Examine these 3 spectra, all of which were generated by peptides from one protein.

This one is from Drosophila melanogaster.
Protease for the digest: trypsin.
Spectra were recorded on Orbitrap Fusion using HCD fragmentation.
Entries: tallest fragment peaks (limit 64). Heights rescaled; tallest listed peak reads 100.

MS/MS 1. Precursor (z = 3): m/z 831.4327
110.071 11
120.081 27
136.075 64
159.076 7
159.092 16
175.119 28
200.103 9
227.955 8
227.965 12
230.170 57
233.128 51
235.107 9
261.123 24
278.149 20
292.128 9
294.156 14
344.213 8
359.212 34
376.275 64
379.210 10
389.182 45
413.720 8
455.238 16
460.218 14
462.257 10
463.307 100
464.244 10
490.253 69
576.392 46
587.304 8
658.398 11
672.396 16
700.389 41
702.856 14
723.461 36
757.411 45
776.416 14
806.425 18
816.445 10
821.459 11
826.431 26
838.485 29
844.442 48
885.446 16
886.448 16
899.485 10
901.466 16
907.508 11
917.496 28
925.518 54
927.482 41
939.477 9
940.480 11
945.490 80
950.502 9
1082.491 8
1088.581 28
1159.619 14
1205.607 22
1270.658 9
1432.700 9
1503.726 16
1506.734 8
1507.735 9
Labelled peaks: 376.275 (y1 +K[TMT6plex]); 463.307 (y2 +S); 576.392 (y3 +L); 723.461 (y4 +F); 838.485 (y5 +D); 925.518 (y6 +S); 1088.581 (y7 +Y); 1159.619 (y8 +A); 359.212 (b1 +[TMT6plex]-E); 490.253 (b2 +M); 587.304 (b3 +P); 700.389 (b4 +L); 757.411 (b5 +G); 844.442 (b6 +S); 945.490 (b7 +T); 1205.607 (b9 +PY); 821.459 (y5-NH3); 907.508 (y6-H2O); 1270.658 (y9-NH3); 826.431 (b6-H2O); 927.482 (b7-H2O); 462.257 (a2); 672.396 (a4); 816.445 (a6); 917.496 (a7); 200.103 (internal-QA); 233.128 (internal-PY-CO); 235.107 (internal-AY); 261.123 (internal-PY); 292.128 (internal-YQ); 389.182 (internal-PYQ); 460.218 (internal-PYQA); 120.081 (immonium F); 136.075 (immonium Y); 230.170 (whole tag)
Ranked matches:
1) [TMT6plex]-EMPLGSTPYQAYSDFLSK[TMT6plex] - 99%

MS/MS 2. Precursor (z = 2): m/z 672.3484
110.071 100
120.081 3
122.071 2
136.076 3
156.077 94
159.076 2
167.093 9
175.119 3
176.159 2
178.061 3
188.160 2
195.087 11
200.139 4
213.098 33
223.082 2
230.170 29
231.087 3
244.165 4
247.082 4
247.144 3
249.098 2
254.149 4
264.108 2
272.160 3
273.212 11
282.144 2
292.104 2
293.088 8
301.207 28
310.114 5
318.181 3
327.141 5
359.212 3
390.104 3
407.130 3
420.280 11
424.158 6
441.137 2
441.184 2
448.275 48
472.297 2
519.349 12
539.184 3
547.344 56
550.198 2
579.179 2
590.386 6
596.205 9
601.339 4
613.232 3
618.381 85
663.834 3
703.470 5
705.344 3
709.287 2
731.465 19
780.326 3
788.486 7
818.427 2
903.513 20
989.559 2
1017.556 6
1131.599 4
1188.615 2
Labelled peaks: 156.077 (y1 +H); 213.098 (y2 +G); 327.141 (y3 +N); 441.184 (y4 +N); 613.232 (y6 +GD); 301.207 (b1 +[TMT6plex]-A); 448.275 (b2 +F); 547.344 (b3 +V); 618.381 (b4 +A); 731.465 (b5 +I); 788.486 (b6 +G); 903.513 (b7 +D); 1017.556 (b8 +N); 1131.599 (b9 +N); 1188.615 (b10 +G); 195.087 (y2-H2O); 310.114 (y3-NH3); 424.158 (y4-NH3); 539.184 (y5-NH3); 596.205 (y6-NH3); 709.287 (y7-NH3); 780.326 (y8-NH3); 273.212 (a1); 420.280 (a2); 519.349 (a3); 590.386 (a4); 703.470 (a5); 989.559 (a8); 663.834 (precursor-NH3++); 247.144 (internal-FV); 318.181 (internal-FVA); 110.071 (immonium H); 120.081 (immonium F); 230.170 (whole tag)
Ranked matches:
1) [TMT6plex]-AFVAIGDNNGH - 99%

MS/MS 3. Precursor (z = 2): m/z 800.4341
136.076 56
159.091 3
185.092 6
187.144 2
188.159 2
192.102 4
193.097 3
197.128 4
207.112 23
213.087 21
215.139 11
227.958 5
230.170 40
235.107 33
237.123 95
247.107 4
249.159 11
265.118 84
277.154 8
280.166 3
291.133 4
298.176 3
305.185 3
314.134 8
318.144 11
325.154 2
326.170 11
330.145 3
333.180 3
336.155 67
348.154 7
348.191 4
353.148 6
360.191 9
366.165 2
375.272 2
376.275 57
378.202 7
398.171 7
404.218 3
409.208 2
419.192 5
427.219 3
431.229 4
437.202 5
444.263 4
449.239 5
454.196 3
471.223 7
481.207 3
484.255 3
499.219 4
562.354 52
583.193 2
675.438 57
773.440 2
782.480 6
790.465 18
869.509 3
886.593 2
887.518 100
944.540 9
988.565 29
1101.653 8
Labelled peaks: 376.275 (y1 +K[TMT6plex]); 562.354 (y2 +W); 675.438 (y3 +L); 790.465 (y4 +D); 887.518 (y5 +P); 444.263 (y5++); 988.565 (y6 +T); 1101.653 (y7 +L); 265.118 (b2 +TY); 336.155 (b3 +A); 499.219 (b4 +Y); 773.440 (y4-NH3); 869.509 (y5-H2O); 247.107 (b2-H2O); 318.144 (b3-H2O); 481.207 (b4-H2O); 237.123 (a2); 471.223 (a4); 185.092 (internal-PD-CO); 187.144 (internal-LT-CO); 197.128 (internal-LT-H2O); 207.112 (internal-YA-CO); 213.087 (internal-PD); 215.139 (internal-LT); 235.107 (internal-YA); 249.159 (internal-YL-CO); 277.154 (internal-YL); 314.134 (internal-TPD); 326.170 (internal-PDL); 348.191 (internal-AYL); 360.191 (internal-YLT-H2O); 378.202 (internal-YLT); 398.171 (internal-YAY); 427.219 (internal-LTPD); 449.239 (internal-AYLT); 136.076 (immonium Y); 159.091 (immonium W); 230.170 (whole tag)
Ranked matches:
1) TYAYLTPDLWK[TMT6plex] - 99%

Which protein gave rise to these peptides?
Small ribosomal subunit protein uS5 (RpS2, P31009).

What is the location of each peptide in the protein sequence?
AFVAIGDNNGH (109-119), TYAYLTPDLWK (230-240), EMPLGSTPYQAYSDFLSK (241-258).

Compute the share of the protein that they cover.
They cover 15% of the protein, 40 of its 267 residues.